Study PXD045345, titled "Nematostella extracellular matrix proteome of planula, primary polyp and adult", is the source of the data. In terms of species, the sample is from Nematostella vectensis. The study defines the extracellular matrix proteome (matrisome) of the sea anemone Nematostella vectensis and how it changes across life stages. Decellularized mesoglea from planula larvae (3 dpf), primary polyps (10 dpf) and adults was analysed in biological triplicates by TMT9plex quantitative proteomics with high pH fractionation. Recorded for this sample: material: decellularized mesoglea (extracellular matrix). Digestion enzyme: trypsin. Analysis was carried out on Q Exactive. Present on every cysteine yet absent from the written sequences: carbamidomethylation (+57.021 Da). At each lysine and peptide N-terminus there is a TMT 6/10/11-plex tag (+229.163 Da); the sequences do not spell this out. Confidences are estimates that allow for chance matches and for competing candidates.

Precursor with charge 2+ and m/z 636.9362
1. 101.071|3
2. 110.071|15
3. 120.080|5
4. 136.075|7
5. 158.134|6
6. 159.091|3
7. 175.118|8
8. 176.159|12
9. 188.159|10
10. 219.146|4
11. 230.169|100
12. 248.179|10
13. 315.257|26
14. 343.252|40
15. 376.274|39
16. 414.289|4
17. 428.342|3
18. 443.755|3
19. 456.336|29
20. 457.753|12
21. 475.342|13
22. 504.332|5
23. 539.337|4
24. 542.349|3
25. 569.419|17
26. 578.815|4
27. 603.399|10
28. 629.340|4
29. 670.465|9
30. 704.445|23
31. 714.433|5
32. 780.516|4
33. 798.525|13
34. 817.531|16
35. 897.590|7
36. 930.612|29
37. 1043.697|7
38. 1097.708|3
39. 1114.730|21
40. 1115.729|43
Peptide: ILLTQVK
Conf.: almost certain
Modified residues: only the fixed ones | Chemical formula: C54[13C]8H111N11[15N]2O14 | Precursor mass error: -0.3 ppm | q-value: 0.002 | Protein match: Uncharacterized protein (NEMVEDRAFT_v1g157977, A7RFN5) | Location: 578-584 | Measured neutral mass: 1271.858 Da
Assignments: 230.169 (intact tag) | 343.252 (b1) | 376.274 (y1) | 456.336 (b2) | 930.612 (y6) | 315.257 (a1) | 704.445 (y4) | 569.419 (b3) | 817.531 (y5) | 475.342 (y2) | 798.525 (b5) | 603.399 (y3) | 670.465 (b4) | 897.590 (b6) | 780.516 (b5-H2O) | 101.071 (Imm-Q) | 428.342 (a2)